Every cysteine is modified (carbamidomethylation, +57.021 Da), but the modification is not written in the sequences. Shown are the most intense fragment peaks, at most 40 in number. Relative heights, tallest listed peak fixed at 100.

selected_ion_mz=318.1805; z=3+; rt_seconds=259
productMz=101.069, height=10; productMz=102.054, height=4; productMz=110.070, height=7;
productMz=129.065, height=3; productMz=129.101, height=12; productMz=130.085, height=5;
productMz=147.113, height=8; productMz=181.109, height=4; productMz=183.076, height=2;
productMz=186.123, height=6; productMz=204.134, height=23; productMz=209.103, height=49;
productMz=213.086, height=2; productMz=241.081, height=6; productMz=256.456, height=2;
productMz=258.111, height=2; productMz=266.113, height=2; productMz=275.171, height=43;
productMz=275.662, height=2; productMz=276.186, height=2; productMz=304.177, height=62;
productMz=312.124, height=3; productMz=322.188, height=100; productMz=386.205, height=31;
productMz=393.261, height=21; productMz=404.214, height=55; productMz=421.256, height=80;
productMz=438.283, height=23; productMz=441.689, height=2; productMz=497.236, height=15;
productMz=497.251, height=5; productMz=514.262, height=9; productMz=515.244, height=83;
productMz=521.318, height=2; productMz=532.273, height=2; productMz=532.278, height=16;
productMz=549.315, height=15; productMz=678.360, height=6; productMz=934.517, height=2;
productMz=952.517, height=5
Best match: HALVQEAGK
Match confidence: 0.99
Mods: none | Intensity explained: 88% | Cleavages seen: 7 of 8 | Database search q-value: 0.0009 | From protein: Uncharacterized protein (CFBP3840_02901, A0A2K4WVV8) | Organism: Pseudomonas syringae | Neutral mass: 951.520 Da
Peak identities: 101.069 immonium Q, 102.054 immonium E, 110.070 immonium H, 129.065 internal-AG, 129.101 y1-H2O, 130.085 y1-NH3, 147.113 y1, 181.109 a2, 186.123 y2-H2O, 204.134 y2, 209.103 b2, 275.171 y3, 304.177 b3-H2O, 322.188 b3, 386.205 y4-H2O, 393.261 a4, 404.214 y4, 421.256 b4, 514.262 y5-H2O, 515.244 y5-NH3, 521.318 a5, 532.273 y5, 549.315 b5, 678.360 b6, 952.517 precursor

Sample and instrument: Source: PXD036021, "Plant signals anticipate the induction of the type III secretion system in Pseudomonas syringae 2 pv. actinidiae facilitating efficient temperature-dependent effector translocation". The sample derives from Pseudomonas syringae. Secretome of Pseudomonas syringae pv. actinidiae biovar 3 was compared after 24 h in hrp-inducing minimal medium with or without kiwifruit or tomato leaf extract. The study asks how plant signals and temperature affect type III secretion and protein secretion. enzyme=trypsin. Measurements were performed with TripleTOF 5600 as the instrument.